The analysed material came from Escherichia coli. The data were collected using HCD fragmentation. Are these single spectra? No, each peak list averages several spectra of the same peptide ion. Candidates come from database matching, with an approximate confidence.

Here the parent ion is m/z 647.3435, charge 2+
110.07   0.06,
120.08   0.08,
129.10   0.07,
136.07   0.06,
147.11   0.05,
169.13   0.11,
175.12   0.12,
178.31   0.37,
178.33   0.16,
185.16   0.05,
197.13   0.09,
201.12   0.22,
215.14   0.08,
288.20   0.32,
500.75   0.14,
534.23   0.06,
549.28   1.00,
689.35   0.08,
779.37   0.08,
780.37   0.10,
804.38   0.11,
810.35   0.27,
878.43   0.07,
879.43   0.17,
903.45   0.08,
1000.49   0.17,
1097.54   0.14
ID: PVPPVDSAQDIR, probability 0.99
Matched intensity: 55%
Bond coverage: 7 of 11
Protein: Glutamine synthetase (glnA, P0A9C5)
Species: Escherichia coli
Residues the ladder does not order: P1-V2, S7-D10
Fragment annotation:
mz,ion
169.13,a(2)
175.12,y(1)
197.13,b(2)
288.20,y(2)
500.75,y(9)^2
549.28,y(10)^2
689.35,y(6)
804.38,y(7)
903.45,y(8)
1000.49,y(9)
1097.54,y(10)